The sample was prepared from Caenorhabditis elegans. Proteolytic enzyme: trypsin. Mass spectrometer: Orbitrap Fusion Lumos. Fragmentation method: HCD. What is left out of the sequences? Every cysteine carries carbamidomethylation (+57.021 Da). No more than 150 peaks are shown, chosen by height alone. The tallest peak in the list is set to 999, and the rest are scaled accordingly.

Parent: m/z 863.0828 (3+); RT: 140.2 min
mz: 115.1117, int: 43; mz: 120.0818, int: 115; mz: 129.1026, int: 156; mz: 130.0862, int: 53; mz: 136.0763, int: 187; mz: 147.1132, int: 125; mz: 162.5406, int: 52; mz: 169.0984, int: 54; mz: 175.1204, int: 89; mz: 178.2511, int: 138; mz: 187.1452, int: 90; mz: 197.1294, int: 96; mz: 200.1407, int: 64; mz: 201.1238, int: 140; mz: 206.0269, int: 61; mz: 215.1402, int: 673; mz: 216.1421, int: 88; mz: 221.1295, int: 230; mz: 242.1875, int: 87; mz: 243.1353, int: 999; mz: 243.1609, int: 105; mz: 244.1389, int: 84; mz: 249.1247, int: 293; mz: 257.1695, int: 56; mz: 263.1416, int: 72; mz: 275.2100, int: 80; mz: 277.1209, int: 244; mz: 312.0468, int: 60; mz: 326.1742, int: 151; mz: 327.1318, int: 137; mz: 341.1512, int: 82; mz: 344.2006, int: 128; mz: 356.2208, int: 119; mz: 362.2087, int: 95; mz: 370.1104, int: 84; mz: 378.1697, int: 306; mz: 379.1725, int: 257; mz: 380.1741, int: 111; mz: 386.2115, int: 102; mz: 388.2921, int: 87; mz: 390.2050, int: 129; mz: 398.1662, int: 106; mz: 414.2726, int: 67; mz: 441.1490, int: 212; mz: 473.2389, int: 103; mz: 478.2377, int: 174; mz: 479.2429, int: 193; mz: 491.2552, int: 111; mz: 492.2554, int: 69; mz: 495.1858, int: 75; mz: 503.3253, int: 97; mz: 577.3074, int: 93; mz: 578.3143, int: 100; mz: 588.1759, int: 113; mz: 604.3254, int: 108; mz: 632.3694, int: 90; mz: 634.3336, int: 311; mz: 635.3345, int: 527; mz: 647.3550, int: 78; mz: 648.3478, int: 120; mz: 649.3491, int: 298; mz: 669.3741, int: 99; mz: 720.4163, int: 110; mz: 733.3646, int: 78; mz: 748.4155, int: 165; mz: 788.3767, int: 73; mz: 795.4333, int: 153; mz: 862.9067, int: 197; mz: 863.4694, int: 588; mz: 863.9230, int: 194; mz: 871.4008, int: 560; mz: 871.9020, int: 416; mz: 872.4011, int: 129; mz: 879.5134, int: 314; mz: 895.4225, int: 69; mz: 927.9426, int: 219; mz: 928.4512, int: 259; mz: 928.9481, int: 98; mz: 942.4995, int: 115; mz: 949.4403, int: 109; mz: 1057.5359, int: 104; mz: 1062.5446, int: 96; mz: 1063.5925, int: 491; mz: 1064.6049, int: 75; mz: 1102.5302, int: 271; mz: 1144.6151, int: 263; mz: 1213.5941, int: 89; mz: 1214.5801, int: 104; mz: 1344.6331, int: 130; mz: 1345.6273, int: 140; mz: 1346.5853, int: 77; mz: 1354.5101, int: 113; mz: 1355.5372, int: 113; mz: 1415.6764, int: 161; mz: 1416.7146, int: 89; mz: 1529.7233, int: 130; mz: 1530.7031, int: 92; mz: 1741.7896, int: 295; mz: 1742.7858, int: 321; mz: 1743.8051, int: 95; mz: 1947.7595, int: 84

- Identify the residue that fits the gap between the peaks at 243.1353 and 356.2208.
  Gap: 113.0855 | Match: leucine or isoleucine (L/I) | Residue mass: 113.0841

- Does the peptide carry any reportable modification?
  No.

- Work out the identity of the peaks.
  243.1353 is b2, 215.1402 is a2, 871.4008 is y14++, 871.9020 is y14++ isotope, 1742.7858 is y14 isotope, 378.1697 is internal TFE, 1741.7896 is y14, 1102.5302 is y8, 928.4512 is y15++ isotope, 927.9426 is y15++, 136.0763 is Y immonium, 1415.6764 is y11, 129.1026 is y1-H2O, 795.4333 is y6, 326.1742 is internal LPD, 1345.6273 is y10 isotope, 327.1318 is internal PDN, 1344.6331 is y10, 1529.7233 is y12, 390.2050 is internal FEL, 872.4011 is y14++ 2nd isotope, 344.2006 is internal LTF-H2O, 147.1132 is y1, 356.2208 is b3, 942.4995 is y7, 120.0818 is F immonium, 491.2552 is internal ELTF, 604.3254 is b5, 398.1662 is internal PDNA, 243.1609 is y4-H2O++, 928.9481 is y15++ 2nd isotope, 503.3253 is y4, 362.2087 is internal LTF, 632.3694 is y5, 216.1421 is a2 isotope, 388.2921 is y3, 244.1389 is b2 isotope, 275.2100 is y2, 492.2554 is internal ELTF isotope, 130.0862 is y1-NH3

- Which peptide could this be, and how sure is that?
  * IELTFELPDNANQCFYEDLKK - confident

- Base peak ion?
  Peak m/z 243.1353 -> b2: the first 2 residues (IE), charge 1+.